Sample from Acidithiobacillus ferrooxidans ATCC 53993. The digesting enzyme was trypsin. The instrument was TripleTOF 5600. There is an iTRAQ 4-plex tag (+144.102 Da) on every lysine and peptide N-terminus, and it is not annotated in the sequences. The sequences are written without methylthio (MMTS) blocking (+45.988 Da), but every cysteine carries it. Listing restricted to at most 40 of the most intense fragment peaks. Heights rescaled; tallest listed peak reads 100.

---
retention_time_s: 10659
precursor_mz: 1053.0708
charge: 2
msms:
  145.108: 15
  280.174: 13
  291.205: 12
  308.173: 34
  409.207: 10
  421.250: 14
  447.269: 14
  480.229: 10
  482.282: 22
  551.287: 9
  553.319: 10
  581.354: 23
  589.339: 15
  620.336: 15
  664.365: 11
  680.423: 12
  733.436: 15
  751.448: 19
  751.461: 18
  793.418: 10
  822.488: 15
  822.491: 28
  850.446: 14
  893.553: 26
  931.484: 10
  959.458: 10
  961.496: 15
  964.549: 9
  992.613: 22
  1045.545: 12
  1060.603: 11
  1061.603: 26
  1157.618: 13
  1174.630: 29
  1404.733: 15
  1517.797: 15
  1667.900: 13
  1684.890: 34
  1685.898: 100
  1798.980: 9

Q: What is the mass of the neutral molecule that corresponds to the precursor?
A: 2104.127 Da, which is the difference m/z − 1.00728 multiplied by 2.

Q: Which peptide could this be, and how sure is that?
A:
- YIPALNDNPLWIAAFSR, secure

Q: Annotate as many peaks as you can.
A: 551.287 y5, 664.365 y6, 850.446 y7, 482.282 y8^2+, 1060.603 y9, 1174.630 y10, 1684.890 y15, 308.173 b1, 421.250 b2, 589.339 b4, 931.484 b7, 1045.545 b8, 1157.618 y10-NH3, 280.174 a1, 145.108 whole tag

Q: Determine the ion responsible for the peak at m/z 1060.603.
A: m/z 1060.603 is assigned as y9, that is, the last 9 residues (PLWIAAFSR), charge 1+.

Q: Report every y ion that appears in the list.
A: y5, y6, y7, y8, y9, y10 and y15.

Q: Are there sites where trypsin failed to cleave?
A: There are none.